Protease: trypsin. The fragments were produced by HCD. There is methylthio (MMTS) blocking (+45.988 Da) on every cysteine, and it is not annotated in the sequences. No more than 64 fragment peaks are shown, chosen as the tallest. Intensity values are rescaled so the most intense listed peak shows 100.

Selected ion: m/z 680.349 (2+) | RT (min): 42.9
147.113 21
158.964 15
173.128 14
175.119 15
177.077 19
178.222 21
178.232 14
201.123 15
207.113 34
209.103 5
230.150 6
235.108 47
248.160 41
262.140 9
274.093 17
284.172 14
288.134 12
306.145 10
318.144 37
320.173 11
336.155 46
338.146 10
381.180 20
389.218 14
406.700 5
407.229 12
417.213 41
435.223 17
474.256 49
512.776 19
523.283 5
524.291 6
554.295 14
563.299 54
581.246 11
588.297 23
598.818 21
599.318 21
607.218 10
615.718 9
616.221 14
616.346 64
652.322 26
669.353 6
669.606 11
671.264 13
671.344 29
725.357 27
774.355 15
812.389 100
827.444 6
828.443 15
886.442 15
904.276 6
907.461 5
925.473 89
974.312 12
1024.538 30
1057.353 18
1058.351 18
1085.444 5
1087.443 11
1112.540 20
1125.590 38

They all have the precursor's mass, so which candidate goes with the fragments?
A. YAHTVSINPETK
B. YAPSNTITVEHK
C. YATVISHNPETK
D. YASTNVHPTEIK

Which one? C, YATVISHNPETK.

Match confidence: 99%
Peak assignments: y1 147.113; internal TV-CO 173.128; internal TV 201.123; a2 207.113; y2-H2O 230.150; b2 235.108; y2 248.160; b3-H2O 318.144; b3 336.155; y7^2 406.700; a4 407.229; b4-H2O 417.213; b4 435.223; y4 474.256; y9^2 512.776; y10-H2O^2 554.295; y10^2 563.299; y5 588.297; y11^2 598.818; y11^2 M+1 599.318; precursor-H2O^2 671.344; y6 725.357; y7 812.389; b8 886.442; y8-H2O 907.461; y8 925.473; y9 1024.538; b10 1112.540; y10 1125.590